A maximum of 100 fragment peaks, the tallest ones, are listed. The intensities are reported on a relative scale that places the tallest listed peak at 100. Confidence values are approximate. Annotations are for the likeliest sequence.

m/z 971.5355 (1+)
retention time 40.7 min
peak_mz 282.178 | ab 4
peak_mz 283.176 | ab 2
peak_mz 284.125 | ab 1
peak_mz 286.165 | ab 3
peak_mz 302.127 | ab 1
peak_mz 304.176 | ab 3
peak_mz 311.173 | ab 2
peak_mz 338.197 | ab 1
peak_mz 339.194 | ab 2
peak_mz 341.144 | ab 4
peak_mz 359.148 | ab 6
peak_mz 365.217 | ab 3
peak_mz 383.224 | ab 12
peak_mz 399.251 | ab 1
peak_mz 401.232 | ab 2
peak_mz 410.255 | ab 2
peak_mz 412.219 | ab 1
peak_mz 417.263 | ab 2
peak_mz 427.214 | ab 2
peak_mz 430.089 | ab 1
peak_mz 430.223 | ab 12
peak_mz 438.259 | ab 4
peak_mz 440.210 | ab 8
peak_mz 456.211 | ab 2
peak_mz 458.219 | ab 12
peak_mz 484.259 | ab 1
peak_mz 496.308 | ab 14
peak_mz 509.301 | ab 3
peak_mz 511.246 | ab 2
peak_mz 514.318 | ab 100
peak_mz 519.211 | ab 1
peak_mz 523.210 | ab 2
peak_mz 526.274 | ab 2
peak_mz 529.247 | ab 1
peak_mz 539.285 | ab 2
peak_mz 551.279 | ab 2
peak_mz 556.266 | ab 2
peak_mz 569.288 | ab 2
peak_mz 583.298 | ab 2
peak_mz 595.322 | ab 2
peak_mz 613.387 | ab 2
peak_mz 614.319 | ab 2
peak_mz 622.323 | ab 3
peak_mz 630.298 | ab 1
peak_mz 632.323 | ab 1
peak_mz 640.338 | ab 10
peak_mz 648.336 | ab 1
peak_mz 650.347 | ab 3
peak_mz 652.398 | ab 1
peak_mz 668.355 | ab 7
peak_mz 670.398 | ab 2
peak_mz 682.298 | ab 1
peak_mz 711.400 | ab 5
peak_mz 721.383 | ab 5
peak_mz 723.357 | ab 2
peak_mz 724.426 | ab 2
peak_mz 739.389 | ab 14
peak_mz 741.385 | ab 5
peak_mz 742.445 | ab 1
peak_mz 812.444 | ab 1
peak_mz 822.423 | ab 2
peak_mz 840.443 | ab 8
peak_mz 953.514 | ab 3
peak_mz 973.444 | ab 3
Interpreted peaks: 304.18 = y3 +ATL | 417.26 = y4 +L | 514.32 = y5 +P | 613.39 = y6 +V | 670.40 = y7 +G | 302.13 = b3 +TEA | 359.15 = b4 +G | 458.22 = b5 +V | 668.36 = b7 +PL | 739.39 = b8 +A | 840.44 = b9 +T | 399.25 = y4-H2O | 496.31 = y5-H2O | 652.40 = y7-H2O | 440.21 = b5-H2O | 650.35 = b7-H2O | 721.38 = b8-H2O | 822.42 = b9-H2O | 430.22 = a5 | 711.40 = a8 | 812.44 = a9 | 953.51 = p-H2O | 282.18 = int. PLA | 383.22 = int. PLAT
Sequence: TEAGVPLATL - secure, 99%
Molecular formula: C43H74N10O15; Theoretical neutral mass: 970.5335 Da; Matched intensity: 73%; Cleavages seen: 7 of 9; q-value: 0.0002; Source protein: Schlafen family member 5 (SLFN5, Q08AF3); Residues: 104-113; Organism: Homo sapiens; Residues the ladder does not order: T1-A3

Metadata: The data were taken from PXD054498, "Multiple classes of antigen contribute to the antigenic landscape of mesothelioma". The origin of the sample is Homo sapiens. The sample: material: pleural effusion cells; clinical group: epithelioid malignant pleural mesothelioma; extract: HLA class I peptides (W6/32 immunoprecipitation). Which protease was used? None; the peptides were measured undigested. Instrument | Bruker Daltonics timsTOF series.